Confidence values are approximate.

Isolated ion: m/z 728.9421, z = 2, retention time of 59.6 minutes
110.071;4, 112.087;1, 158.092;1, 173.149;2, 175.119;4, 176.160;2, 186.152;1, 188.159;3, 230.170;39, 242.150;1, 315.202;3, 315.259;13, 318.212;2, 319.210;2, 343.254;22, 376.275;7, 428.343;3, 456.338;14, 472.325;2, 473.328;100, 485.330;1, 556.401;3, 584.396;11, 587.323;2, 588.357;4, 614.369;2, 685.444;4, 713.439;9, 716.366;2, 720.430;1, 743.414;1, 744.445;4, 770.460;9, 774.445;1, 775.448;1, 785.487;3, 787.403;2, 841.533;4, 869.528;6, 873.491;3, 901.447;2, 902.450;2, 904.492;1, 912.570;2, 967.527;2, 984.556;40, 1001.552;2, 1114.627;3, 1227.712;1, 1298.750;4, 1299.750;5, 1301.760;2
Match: [+229.1629]-LLQEGVDPK[+229.1629]
Match probability: 99%
Modified residues: a TMT 6/10/11-plex tag on the N-terminus and a TMT 6/10/11-plex tag on K9
Formula: C60[13C]8H115N13[15N]2O19
Bonds covered: 8 of 8
Species: Drosophila melanogaster
Neutral mass: 1455.870 Da
Stretches of unproven order: none
What each peak is: 230.170 (whole tag), 242.150 (internal LQ), 315.259 (a1), 343.254 (b1), 376.275 (y1), 428.343 (a2), 456.338 (b2), 473.328 (y2), 556.401 (a3), 584.396 (b3), 588.357 (y3), 685.444 (a4), 713.439 (b4), 720.430 (prec-NH3 2+), 744.445 (y5), 770.460 (b5), 841.533 (a6), 869.528 (b6), 873.491 (y6), 967.527 (b7-NH3), 984.556 (b7), 1001.552 (y7), 1114.627 (y8)

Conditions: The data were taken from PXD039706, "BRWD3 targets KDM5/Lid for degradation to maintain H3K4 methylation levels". This one is from Drosophila melanogaster. The sample: material: embryos; time: 18-24 h after egg laying; extract: anti-HA immunoprecipitation; mixed conditions: BRWD3-HA IP and Oregon-R control IP, 3 replicates each. The digest was prepared with trypsin. These are HCD spectra acquired on Orbitrap Fusion.